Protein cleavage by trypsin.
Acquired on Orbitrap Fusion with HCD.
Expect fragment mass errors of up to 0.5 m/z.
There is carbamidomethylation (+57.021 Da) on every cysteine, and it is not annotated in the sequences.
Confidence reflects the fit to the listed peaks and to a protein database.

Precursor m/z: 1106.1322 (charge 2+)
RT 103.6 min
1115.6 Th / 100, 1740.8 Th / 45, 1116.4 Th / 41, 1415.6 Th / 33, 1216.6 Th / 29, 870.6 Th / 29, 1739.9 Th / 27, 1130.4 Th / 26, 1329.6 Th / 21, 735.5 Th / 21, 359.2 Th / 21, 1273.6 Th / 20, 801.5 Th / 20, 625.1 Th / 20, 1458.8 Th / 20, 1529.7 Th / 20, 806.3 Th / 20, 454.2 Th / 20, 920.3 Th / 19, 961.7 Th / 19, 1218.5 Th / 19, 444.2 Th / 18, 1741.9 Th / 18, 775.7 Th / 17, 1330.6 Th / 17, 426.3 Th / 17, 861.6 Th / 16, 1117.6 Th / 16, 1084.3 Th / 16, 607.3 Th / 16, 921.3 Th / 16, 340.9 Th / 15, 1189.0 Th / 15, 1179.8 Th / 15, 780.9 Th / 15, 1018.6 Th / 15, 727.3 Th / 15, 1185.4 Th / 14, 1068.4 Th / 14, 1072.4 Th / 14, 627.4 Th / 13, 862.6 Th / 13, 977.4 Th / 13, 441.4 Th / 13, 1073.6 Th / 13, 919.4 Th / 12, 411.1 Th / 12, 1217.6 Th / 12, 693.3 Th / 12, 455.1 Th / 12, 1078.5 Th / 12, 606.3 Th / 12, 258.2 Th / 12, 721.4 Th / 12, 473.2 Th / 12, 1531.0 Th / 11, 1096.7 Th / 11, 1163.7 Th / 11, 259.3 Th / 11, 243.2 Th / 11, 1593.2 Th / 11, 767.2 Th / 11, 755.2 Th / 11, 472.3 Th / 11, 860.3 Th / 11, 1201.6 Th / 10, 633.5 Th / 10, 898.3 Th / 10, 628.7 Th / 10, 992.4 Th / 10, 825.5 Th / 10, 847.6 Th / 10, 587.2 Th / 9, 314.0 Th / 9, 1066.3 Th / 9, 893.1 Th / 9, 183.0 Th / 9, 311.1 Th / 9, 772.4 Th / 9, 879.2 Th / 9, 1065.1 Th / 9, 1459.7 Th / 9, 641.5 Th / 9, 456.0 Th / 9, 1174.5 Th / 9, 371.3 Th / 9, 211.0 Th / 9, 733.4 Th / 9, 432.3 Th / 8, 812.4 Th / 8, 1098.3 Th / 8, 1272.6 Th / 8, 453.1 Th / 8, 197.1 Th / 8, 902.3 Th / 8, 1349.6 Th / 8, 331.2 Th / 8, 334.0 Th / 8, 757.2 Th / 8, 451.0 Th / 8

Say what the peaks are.
606.3 = y6, 693.3 = y7, 806.3 = y8, 919.4 = y9, 1018.6 = y10, 1115.6 = y11, 1216.6 = y12, 1329.6 = y13, 1458.8 = y14, 1529.7 = y15, 1739.9 = y17, 870.6 = y17 2+, 258.2 = b3, 472.3 = b5, 454.2 = b5-H2O, 977.4 = b10-H2O, 1078.5 = b11-H2O, 444.2 = a5 or y4-H2O, 1116.4 = y11 isotope, 1217.6 = y12 isotope, 1330.6 = y13 isotope, 1459.7 = y14 isotope

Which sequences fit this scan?
TGVLTPIAELTPVLISGSTVSR, probability 99%

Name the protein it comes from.
DNA ligase (ligA, D6GSC4), residues 333 to 354.

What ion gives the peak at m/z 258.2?
The peak at m/z 258.2 is b3: the first 3 residues (TGV), charge 1+.

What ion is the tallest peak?
The ion at m/z 1115.6 is y11, corresponding to the last 11 residues (PVLISGSTVSR), charge 1+.